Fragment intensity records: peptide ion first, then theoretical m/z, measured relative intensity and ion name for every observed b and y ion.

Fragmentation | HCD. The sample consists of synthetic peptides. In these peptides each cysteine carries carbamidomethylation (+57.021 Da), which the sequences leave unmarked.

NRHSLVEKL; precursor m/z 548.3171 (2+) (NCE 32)
132.102 <16> [y1]
248.125 <7> [b4++]
260.197 <34> [y2]
271.151 <8> [b2]
304.667 <17> [b5++]
354.201 <12> [b6++]
389.239 <7> [y3]
408.210 <5> [b3]
418.722 <20> [b7++]
482.770 <23> [b8++]
488.308 <4> [y4]
495.242 <12> [b4]
608.326 <37> [b5]
707.395 <65> [b6]
825.483 <5> [y7]
836.437 <100> [b7]
964.532 <7> [b8]

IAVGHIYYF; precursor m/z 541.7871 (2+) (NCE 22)
166.086 <87> [y1]
185.128 <36> [b2]
284.197 <3> [b3]
329.150 <48> [y2]
377.716 <8> [b7++]
449.727 <4> [y7++]
459.248 <15> [b8++]
478.277 <7> [b5]
485.245 <3> [y8++]
492.213 <4> [y3]
591.361 <13> [b6]
754.425 <66> [b7]
799.377 <12> [y6]
898.446 <54> [y7]
917.488 <100> [b8]
969.483 <29> [y8]

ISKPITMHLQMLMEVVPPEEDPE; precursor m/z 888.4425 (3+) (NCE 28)
201.123 <12> [b2]
245.113 <100> [y2]
270.181 <1> [b5++]
329.218 <2> [b3]
360.140 <11> [y3]
575.326 <3> [b10++]
640.846 <8> [b11++]
697.388 <13> [b12++]
715.278 <5> [y6]
762.909 <16> [b13++]
812.331 <94> [y7]
827.430 <40> [b14++]
876.964 <26> [b15++]
908.502 <4> [b8]
911.399 <2> [y8]
926.498 <8> [b16++]
1021.586 <2> [b9]
1149.645 <2> [b10]
1280.685 <3> [b11]
1393.769 <5> [b12]
1524.810 <3> [b13]
1653.853 <3> [b14]
1752.921 <4> [b15]
1851.989 <10> [b16]

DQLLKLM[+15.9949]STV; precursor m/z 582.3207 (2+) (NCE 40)
118.086 <9> [y1]
219.134 <10> [y2]
244.093 <100> [b2]
306.166 <2> [y3]
357.177 <27> [b3]
453.201 <3> [y4]
470.261 <5> [b4]
566.285 <2> [y5]
694.380 <8> [y6]
711.440 <6> [b6]
807.464 <6> [y7]
858.475 <2> [b7]
920.549 <3> [y8]

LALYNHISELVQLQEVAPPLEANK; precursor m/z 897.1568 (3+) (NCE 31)
147.113 <5> [y1]
185.128 <4> [b2]
261.156 <3> [y2]
298.213 <2> [b3]
332.193 <4> [y3]
384.716 <5> [y7++]
461.235 <6> [y4]
521.272 <6> [b9++]
574.320 <1> [y5]
577.814 <9> [b10++]
598.320 <3> [y11++]
627.348 <8> [b11++]
671.372 <9> [y6]
712.378 <5> [b6]
747.919 <6> [b13++]
768.425 <100> [y7]
811.949 <2> [b14++]
825.462 <9> [b7]
839.462 <34> [y8]
876.470 <8> [b15++]
912.494 <3> [b8]
938.531 <17> [y9]
1041.536 <14> [b9]
1067.573 <16> [y10]
1154.620 <20> [b10]
1179.639 <3> [b21++]
1195.632 <7> [y11]
1196.629 <5> [y21++]
1253.689 <18> [b11]
1308.716 <4> [y12]
1381.747 <12> [b12]
1494.832 <6> [b13]

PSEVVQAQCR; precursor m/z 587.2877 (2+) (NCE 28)
175.119 <24> [y1]
185.092 <43> [b2]
314.135 <73> [b3]
335.150 <20> [y2]
413.203 <74> [b4]
534.245 <49> [y4]
662.304 <96> [y5]
761.372 <100> [y6]
860.441 <36> [y7]
989.483 <36> [y8]
1076.515 <36> [y9]